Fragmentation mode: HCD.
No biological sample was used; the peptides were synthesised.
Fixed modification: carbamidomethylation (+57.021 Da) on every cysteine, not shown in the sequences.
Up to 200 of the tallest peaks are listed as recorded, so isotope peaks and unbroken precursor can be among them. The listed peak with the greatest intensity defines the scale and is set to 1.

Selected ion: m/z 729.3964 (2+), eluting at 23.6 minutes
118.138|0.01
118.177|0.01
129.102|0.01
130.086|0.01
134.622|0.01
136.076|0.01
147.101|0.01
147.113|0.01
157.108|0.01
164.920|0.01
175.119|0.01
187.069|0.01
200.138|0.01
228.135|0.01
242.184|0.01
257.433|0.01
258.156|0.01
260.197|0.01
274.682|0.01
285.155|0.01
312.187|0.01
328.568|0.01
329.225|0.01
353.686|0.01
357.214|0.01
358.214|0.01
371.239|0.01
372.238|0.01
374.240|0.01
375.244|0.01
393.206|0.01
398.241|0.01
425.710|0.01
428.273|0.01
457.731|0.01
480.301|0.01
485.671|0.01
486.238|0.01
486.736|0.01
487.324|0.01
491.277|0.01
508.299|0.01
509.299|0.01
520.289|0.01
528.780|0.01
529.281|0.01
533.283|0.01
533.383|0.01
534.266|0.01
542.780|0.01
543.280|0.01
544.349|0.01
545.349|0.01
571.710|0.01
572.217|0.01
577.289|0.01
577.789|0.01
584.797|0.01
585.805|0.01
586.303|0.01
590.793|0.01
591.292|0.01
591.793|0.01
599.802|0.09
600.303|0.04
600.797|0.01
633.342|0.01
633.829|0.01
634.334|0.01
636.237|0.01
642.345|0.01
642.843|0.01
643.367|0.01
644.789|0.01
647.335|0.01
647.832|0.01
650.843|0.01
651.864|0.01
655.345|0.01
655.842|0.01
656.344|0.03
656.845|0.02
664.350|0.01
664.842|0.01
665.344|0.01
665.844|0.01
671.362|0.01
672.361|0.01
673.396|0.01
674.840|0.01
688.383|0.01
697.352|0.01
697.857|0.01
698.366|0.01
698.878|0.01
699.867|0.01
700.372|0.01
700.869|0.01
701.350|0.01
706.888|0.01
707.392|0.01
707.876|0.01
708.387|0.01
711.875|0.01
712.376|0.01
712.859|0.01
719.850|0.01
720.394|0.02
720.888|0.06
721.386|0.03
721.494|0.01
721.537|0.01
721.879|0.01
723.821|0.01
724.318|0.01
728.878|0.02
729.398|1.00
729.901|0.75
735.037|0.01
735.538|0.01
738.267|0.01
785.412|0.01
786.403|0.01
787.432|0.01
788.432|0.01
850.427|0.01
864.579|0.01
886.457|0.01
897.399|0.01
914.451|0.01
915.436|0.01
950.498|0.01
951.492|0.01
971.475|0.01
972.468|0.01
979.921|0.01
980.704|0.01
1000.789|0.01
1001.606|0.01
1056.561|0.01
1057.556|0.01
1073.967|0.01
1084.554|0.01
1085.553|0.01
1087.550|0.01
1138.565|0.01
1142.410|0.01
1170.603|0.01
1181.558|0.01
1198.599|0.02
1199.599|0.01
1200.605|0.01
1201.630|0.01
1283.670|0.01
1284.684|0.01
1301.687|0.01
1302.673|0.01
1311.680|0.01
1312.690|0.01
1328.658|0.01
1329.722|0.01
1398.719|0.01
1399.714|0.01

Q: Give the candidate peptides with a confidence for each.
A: RTLHYNEGLNIK (confidence 99%)

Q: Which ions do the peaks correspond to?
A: parent^2+ = 729.40; parent^2+ isotope = 729.90; b(10)^2+ = 599.80; parent-17^2+ = 720.89; b(10)^2+ isotope = 600.30; parent-17^2+ isotope = 721.39; b(11)^2+ = 656.34; b(11)^2+ isotope = 656.85; parent-18^2+ = 720.39; b(10) = 1198.60; b(9) = 1084.55; b(9)^2+ = 542.78; b(8)^2+ = 486.24; y(3) = 374.24; b(7) = 914.45; y(11)-18^2+ = 642.35; y(1) = 147.11; y(2) = 260.20; b(10) isotope = 1199.60; y(5) = 544.35; b(11) = 1311.68; b(4) = 508.30; b(5) = 671.36; b(9)^2+ isotope = 543.28; b(9) isotope = 1085.55; b(10)-17^2+ = 591.29; b(11) isotope = 1312.69; y(1)-18 = 129.10; y(11)-18^2+ isotope = 642.84; b(6) = 785.41; y(7) = 787.43; y(3)-17 = 357.21; y(8) = 950.50; y(11)-18 = 1283.67; y(1)-17 = 130.09; a(9) = 1056.56; b(3) = 371.24; b(10)-18^2+ = 590.79; b(8) = 971.48; b(11)-17^2+ = 647.83; b(7)^2+ = 457.73; b(8)^2+ isotope = 486.74; b(10)-17^2+ isotope = 591.79; y(11)-18 isotope = 1284.68; y(11) = 1301.69; b(11)-18^2+ = 647.34; y(9) = 1087.55; y(4) = 487.32; y(5) isotope = 545.35; b(5) isotope = 672.36; int LN-28 = 200.14; a(9) isotope = 1057.56; y(7) isotope = 788.43; a(5) = 643.37; b(4) isotope = 509.30; a(10) = 1170.60; a(4) = 480.30; a(7) = 886.46; y(3) isotope = 375.24; y(2)-18 = 242.18; b(10) 2nd isotope = 1200.61; b(4)-17 = 491.28; b(6)^2+ = 393.21; imm. Y = 136.08; int GLNI = 398.24; int GLN = 285.16; int LN = 228.14; b(9)-17^2+ = 534.27; b(2) = 258.16

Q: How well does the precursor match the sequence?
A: That is an error of -0.3 ppm, since the calculated m/z is 729.3966.

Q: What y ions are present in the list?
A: y1, y2, y3, y4, y5, y7, y8, y9 and y11.

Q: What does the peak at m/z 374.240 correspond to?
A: For m/z 374.240, the assignment is y(3): the last 3 residues (NIK), charge 1+.

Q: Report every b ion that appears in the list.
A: b2, b3, b4, b5, b6, b7, b8, b9, b10 and b11.